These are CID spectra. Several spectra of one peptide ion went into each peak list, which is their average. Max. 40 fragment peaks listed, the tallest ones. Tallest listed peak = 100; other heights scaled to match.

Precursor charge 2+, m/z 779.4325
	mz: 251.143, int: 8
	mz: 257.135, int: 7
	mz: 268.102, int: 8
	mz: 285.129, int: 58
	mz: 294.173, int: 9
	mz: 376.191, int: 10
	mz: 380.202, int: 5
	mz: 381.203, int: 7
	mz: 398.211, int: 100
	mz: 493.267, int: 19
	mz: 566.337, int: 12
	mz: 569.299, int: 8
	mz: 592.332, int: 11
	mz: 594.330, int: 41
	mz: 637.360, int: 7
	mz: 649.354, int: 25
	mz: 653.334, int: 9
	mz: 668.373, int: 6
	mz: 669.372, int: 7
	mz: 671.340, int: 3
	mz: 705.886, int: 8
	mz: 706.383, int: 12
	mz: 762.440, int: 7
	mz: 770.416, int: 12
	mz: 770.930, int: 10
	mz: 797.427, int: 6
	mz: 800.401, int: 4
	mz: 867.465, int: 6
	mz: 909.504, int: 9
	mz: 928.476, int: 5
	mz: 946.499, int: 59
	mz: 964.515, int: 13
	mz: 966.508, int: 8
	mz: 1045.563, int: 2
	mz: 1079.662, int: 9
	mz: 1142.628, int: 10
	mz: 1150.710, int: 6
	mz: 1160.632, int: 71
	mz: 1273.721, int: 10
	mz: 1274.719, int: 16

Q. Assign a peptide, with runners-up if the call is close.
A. FHLPVW(+15.99)LGVGAAFK (almost certain)

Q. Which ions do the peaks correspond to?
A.
* 294.173 = y_2 +FK
* 493.267 = y_5 +GAA
* 592.332 = y_6 +V
* 649.354 = y_7 +G
* 762.440 = y_8 +L
* 964.515 = y_9 +W(+15.99)
* 1160.632 = y_11 +PV
* 1273.721 = y_12 +L
* 637.360 = y_12^2+
* 705.886 = y_13^2+ +H
* 285.129 = b_2 +FH
* 398.211 = b_3 +L
* 594.330 = b_5 +PV
* 909.504 = b_7 +W(+15.99)L
* 966.508 = b_8 +G
* 706.383 = b_13^2+
* 380.202 = b_3-H2O
* 257.135 = a_2
* 566.337 = a_5
* 770.416 = prec-H2O^2+
* 251.143 = int HL
* 569.299 = int PVW(+15.99)LG
* 668.373 = int PVW(+15.99)LGV
* 770.930 = prec-H2O^2+ 13C